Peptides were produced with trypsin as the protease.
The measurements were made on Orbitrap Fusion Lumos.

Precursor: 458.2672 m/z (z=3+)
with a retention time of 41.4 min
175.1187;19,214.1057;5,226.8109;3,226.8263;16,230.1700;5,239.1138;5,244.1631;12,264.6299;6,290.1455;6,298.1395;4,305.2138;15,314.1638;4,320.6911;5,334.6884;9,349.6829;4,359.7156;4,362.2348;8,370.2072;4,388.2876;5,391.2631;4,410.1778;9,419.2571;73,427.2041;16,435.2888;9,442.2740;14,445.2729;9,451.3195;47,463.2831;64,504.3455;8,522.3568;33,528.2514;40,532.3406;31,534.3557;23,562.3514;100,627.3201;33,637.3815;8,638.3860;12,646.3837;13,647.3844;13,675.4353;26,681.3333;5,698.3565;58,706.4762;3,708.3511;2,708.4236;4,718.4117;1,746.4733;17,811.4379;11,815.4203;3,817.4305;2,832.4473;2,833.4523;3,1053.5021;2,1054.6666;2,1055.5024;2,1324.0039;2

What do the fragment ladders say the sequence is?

Since the precursor at m/z 458.2672 has charge 3+, its neutral mass is 1371.780 Da.

The y-ion series, read from the C-terminus, with a start of 19.018 (water plus a proton):
y1 175.1187: +156.1009 = R
y2 290.1455: +115.0268 = D
y3 427.2041: +137.0586 = H
y4 528.2514: +101.0473 = T
y5 627.3201: +99.0687 = V
y6 698.3565: +71.0364 = A
y7 811.4379: +113.0814 = L/I
Last y -> MH+ (whole peptide): 561.35 = possibly R + T, after taking off the terminal +304.21 (order not shown)

b fragments, read from the N-terminus, starting with one proton (1.007):
b1 362.2348: +361.2275 = G with the terminal +304.21
b2 463.2831: +101.0483 = T
b3 562.3514: +99.0683 = V
b4 675.4353: +113.0839 = L/I
b5 746.4733: +71.0380 = A

Record: peptide [+304.2071]-GTVIAVTHDR, matched; mass 1371.780 Da, calculated. Telling L from I takes more than these masses.

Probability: 0.99
Identified fragments: 562.3514 is b3, 463.2831 is b2, 698.3565 is y6, 528.2514 is y4, 627.3201 is y5, 675.4353 is b4, 534.3557 is a3, 175.1187 is y1, 746.4733 is b5, 427.2041 is y3, 305.2138 is cleaved tag, 811.4379 is y7, 445.2729 is b2-H2O, 435.2888 is a2, 410.1778 is y3-NH3, 362.2348 is b1, 290.1455 is y2, 264.6299 is y4²⁺, 239.1138 is internal TH, 214.1057 is y3²⁺, 681.3333 is y6-NH3, 314.1638 is y5²⁺, 349.6829 is y6²⁺